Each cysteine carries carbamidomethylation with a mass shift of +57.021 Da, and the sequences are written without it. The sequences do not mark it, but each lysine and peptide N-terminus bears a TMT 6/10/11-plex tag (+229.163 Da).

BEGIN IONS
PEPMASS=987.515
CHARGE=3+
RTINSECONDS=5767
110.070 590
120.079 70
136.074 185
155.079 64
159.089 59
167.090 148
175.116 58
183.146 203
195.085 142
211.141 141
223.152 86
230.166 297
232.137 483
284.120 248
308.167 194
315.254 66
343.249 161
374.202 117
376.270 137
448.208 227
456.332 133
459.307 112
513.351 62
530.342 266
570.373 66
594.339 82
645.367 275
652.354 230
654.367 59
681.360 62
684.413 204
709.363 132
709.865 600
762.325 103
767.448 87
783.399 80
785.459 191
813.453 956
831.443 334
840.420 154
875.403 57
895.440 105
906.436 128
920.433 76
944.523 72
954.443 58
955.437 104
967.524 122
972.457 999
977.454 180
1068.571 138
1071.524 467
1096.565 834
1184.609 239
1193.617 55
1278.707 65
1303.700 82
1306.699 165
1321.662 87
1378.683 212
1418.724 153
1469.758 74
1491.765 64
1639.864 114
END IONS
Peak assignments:
mz,ion
175.116,y1 +R
232.137,y2 +G
448.208,y4 +TD
762.325,y8
875.403,y9 +L
972.457,y10 +P
1071.524,y11 +V
1184.609,y12 +I
1321.662,y13 +H
1378.683,y14 +G
1491.765,y15 +I
343.249,b1 +I
456.332,b2 +L
513.351,b3 +G
570.373,b4 +G
684.413,b5 +N
813.453,b6 +E
967.524,b8 +PG
1096.565,b9 +E
1193.617,b10 +P
1306.699,b11 +I
1469.758,b12 +Y
1639.864,b14 +IG
954.443,y10-H2O
955.437,y10-NH3
315.254,a1
785.459,a6
1068.571,a9
1278.707,a11
155.079,PG internal
167.090,GH-CO internal
183.146,PI-CO internal
195.085,GH internal
211.141,PI internal
284.120,EPG internal
308.167,IGH internal
374.202,PIY internal
681.360,PIYIGH internal
110.070,Imm-H
136.074,Imm-Y
230.166,tag ion
Putative peptide: ILGGNEPGEPIYIGHIVPLGAADTDGR, probability 99%
PTMs: only the fixed ones; Theoretical neutral mass: 2959.5606 Da; Share of listed intensity explained: 72%; Backbone bonds with an ion: 21 of 26; Taxon: Mus musculus; Observed mass: 2959.523 Da; Order not fixed by the main ion series: P7-G8, G20-D23, T24-D25

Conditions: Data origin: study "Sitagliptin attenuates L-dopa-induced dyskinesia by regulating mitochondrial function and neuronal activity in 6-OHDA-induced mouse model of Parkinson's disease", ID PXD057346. Origin (species): Mus musculus. Recorded for this sample: run type: fraction series; material: striatum; mixed conditions: vehicle + L-dopa and sitagliptin + L-dopa; fraction: fraction 05. Digest: trypsin. Which instrument and fragmentation? Orbitrap Exploris 240 and HCD.